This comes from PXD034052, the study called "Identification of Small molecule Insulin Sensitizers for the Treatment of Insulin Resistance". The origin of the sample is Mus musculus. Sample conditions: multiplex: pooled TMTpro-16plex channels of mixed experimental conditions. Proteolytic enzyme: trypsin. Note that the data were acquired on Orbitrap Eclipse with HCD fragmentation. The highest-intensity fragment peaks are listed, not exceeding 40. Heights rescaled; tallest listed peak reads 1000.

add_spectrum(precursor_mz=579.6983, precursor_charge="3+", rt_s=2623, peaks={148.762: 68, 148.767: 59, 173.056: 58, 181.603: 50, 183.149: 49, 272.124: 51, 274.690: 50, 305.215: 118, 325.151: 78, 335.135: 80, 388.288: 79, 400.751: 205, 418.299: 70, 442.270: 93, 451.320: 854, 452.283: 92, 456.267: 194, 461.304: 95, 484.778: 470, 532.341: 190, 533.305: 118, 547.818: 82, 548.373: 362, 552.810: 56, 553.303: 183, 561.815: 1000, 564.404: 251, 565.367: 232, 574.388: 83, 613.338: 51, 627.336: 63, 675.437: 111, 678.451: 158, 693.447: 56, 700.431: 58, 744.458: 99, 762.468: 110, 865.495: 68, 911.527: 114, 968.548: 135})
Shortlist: {"[TMTpro]-VGLTSISNLPK[TMTpro]": 0.99}
Mods: a TMTpro tag on the N-terminus and a TMTpro tag on K11
Elemental formula: C66[13C]14H139N15[15N]4O22
Precursor error: +2.2 ppm
Explained intensity: 29%
Protein: Acidic leucine-rich nuclear phosphoprotein 32 family member A (Anp32a, O35381)
Location: 52-62
Peptide ends: one end was not made by the enzyme
Residues whose order the peaks leave open: V1-G2, I6-L9
Fragment assignments:
  451.320 y1
  548.373 y2
  274.690 y2(2+)
  461.304 b2
  574.388 b3
  675.437 b4
  762.468 b5
  744.458 b5-18
  305.215 tag ion